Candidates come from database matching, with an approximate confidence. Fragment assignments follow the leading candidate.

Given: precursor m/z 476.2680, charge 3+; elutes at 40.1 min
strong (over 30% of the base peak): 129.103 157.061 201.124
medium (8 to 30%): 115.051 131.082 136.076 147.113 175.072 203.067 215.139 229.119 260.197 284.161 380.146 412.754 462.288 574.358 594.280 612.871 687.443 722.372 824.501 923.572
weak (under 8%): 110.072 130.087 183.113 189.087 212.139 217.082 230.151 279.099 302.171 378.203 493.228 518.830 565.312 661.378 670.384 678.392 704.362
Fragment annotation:
147.113: y1
260.197: y2
574.358: y5
687.443: y6
824.501: y7
412.754: y7++
923.572: y8
462.288: y8++
518.830: y9++
612.871: y11++
670.384: y12++
203.067: b2
129.103: y1-H2O
130.087: y1-NH3
661.378: y12-H2O++
175.072: a2
284.161: internal STL-H2O
302.171: internal STL
110.072: immonium H
Sequence: SDSTLVHINTVIK
Confidence: confident
Precursor error: -0.4 ppm
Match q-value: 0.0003
Source protein: Reticulon (rtn4a, Q4G5W2)
Species: Danio rerio
Peptide ends: one end was not made by the enzyme

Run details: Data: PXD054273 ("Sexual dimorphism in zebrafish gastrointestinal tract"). Species of origin: Danio rerio. Recorded for this sample: material: gastrointestinal tract. The proteins underwent trypsin digestion. Which instrument and fragmentation? Q Exactive HF and HCD.